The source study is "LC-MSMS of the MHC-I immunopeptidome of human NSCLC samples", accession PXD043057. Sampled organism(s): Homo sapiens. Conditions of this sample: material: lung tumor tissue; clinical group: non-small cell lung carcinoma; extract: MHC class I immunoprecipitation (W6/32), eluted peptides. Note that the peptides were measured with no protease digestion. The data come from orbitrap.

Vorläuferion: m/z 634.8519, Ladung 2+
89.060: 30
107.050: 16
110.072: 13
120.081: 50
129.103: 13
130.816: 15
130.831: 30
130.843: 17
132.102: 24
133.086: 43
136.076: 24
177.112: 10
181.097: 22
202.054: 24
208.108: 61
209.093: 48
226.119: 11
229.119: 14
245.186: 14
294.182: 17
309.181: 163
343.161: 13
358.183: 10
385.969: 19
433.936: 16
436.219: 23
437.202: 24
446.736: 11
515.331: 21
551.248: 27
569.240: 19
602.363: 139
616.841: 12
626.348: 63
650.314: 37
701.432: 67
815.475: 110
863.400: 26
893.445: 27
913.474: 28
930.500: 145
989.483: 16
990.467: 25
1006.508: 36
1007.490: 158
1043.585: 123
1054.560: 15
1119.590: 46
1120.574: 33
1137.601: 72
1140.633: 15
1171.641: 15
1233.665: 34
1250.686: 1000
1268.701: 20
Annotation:
132.102  y1
245.186  y2
515.331  y4
602.363  y5
701.432  y6
815.475  y7
930.500  y8
1043.585  y9
1140.633  y10
226.119  b2
1137.601  b10
913.474  y8-NH3
208.108  b2-H2O
209.093  b2-NH3
436.219  b4-H2O
437.202  b4-NH3
551.248  b5-NH3
650.314  b6-NH3
893.445  b8-NH3
446.736  b8-H2O++
1006.508  b9-H2O
1007.490  b9-NH3
1119.590  b10-H2O
1120.574  b10-NH3
1268.701  prec
229.119  internal-ID
343.161  internal-IDN
358.183  internal-SRN
Candidate sequences: {"QPIDNVSRNLL": 0.99}
PTMs: none
Chemical formula: C54H93N17O18
Monoisotopic mass: 1267.6884 Da
Mass error: +0.6 ppm
Cleavages seen: 9 of 10
Species: Homo sapiens